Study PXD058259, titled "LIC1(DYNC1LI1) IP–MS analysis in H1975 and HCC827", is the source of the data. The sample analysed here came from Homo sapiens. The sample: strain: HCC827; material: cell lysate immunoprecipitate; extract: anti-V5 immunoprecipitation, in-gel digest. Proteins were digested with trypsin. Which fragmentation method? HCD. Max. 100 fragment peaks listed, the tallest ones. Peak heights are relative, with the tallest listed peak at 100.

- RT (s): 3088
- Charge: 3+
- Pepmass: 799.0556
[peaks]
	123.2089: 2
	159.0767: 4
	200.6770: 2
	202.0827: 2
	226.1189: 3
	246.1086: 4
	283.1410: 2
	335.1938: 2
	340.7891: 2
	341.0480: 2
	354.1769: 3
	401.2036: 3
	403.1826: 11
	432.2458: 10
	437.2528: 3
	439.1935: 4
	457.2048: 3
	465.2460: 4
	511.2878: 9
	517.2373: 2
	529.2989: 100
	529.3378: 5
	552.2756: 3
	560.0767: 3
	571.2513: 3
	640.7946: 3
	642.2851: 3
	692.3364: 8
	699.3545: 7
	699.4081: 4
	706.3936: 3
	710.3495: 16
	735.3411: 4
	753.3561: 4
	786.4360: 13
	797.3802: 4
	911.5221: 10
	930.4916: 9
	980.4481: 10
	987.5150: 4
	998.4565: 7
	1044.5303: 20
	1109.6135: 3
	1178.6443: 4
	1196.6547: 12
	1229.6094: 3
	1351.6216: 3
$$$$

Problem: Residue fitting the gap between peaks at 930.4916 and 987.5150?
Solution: Subtraction gives 57.0234, which matches the residue mass of glycine (G) (57.0215).

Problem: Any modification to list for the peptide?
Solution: Nope.

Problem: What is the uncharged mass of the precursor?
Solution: The m/z less the proton mass (1.00728), all multiplied by 3, is 2394.145 Da.

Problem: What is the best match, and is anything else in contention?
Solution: TGSPGGPGVSGGSPAGGAGGGSSGLPPSTK, probability 0.99

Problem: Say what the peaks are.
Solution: 159.0767 = b2; 202.0827 = internal-SGG; 226.1189 = internal-PAG; 246.1086 = b3; 283.1410 = internal-PAGG; 335.1938 = y3; 354.1769 = internal-PAGGA; 432.2458 = y4; 439.1935 = b6-H2O; 457.2048 = b6; 465.2460 = internal-PGGPGV; 511.2878 = y5-H2O; 529.2989 = y5; 692.3364 = b9-H2O; 699.3545 = y17^2; 699.4081 = y7; 710.3495 = b9; 786.4360 = y8; 797.3802 = b10; 930.4916 = y10; 980.4481 = b13-H2O; 987.5150 = y11; 998.4565 = b13; 1044.5303 = y12; 1229.6094 = y15; 1351.6216 = b18